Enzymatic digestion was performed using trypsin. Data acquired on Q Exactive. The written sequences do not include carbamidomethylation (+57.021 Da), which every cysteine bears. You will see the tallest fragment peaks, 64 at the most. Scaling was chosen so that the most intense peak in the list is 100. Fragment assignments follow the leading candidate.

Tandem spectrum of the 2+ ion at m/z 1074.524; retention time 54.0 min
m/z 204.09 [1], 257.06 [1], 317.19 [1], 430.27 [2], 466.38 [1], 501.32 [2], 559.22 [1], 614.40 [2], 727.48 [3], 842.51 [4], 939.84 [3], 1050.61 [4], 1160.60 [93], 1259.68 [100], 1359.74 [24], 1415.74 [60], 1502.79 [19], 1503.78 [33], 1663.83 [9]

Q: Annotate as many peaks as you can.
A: 317.19 y(3)+, 430.27 y(4)+, 501.32 y(5)+, 614.40 y(6)+, 727.48 y(7)+, 842.51 y(8)+, 1160.60 y(11)+, 1259.68 y(12)+, 1415.74 y(14)+, 1502.79 y(15)+

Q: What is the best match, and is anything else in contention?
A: AVEDACSGVVSCADILAIAAR, probability 99%